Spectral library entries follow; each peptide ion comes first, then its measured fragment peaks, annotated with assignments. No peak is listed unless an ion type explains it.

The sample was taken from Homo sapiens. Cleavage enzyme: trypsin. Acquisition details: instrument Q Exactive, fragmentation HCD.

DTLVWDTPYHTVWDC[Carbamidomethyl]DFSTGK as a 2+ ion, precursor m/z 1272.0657
129.102, 142 (y1-H2O)
147.113, 131 (y1)
204.134, 308 (y2)
217.082, 245 (b2)
305.182, 341 (y3)
312.155, 999 (b3-H2O)
330.165, 971 (b3)
392.213, 421 (y4)
403.161, 144 (int. WDT)
429.234, 601 (b4)
539.281, 391 (y5)
615.313, 158 (b5)
814.337, 388 (y7)
831.386, 116 (b7)
856.871, 122 (y14 2+)
907.394, 243 (y15 2+)
929.364, 257 (y8)
1057.947, 239 (y17 2+)
1115.444, 495 (y9)
1214.514, 238 (y10)
1263.057, 145 (precursor-H2O 2+)
1263.556, 274 (precursor-NH3 2+)
1315.561, 303 (y11)
1452.620, 209 (y12)
1712.736, 448 (y14)
1813.783, 144 (y15)
1928.810, 118 (y16)
2114.895, 121 (y17)
Confidence in the match: very strong

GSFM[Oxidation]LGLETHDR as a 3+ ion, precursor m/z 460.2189
102.055, 89 (imm. E)
110.071, 66 (imm. H)
117.066, 94 (a2)
120.081, 999 (imm. F)
143.118, 178 (int. LG-CO)
145.061, 79 (b2)
171.113, 91 (int. LG)
175.119, 243 (y1)
214.105, 96 (y3 2+)
233.132, 197 (int. M[Oxidation]L-CO)
261.126, 99 (int. M[Oxidation]L)
264.630, 131 (y4 2+)
274.118, 149 (b3-H2O)
290.145, 130 (y2)
295.111, 110 (int. FM[Oxidation])
320.145, 85 (y5-H2O 2+)
385.693, 76 (y6 2+)
414.203, 279 (y7 2+)
427.204, 210 (y3)
470.746, 165 (y8 2+)
512.264, 70 (y9-CH4SO 2+)
528.252, 417 (y4)
544.262, 108 (y9 2+)
639.283, 113 (y5-H2O)
657.293, 399 (y5)
770.377, 145 (y6)
827.398, 544 (y7)
940.482, 201 (y8)
Confidence in the match: very strong

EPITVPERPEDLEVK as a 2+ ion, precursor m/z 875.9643
129.102, 207 (y1-H2O)
130.086, 144 (y1-NH3)
147.113, 287 (y1)
197.128, 72 (int. VP)
199.108, 90 (a2)
246.181, 329 (y2)
423.223, 231 (b4-H2O)
441.234, 91 (b4)
488.307, 192 (y4)
522.292, 137 (b5-H2O)
540.302, 67 (b5)
606.316, 107 (y10 2+)
706.372, 66 (y12 2+)
724.324, 78 (int. PERPED)
811.441, 250 (y14 2+)
866.957, 864 (precursor-H2O 2+)
1193.611, 66 (y10-H2O)
1194.604, 69 (y10-NH3)
1211.624, 999 (y10)
1245.609, 145 (b11-H2O)
1263.620, 210 (b11)
1310.692, 166 (y11)
1376.706, 75 (b12)
1411.740, 269 (y12)
1487.735, 244 (b13-H2O)
1505.747, 232 (b13)
1586.807, 70 (b14-H2O)
1604.816, 97 (b14)
Confidence in the match: very strong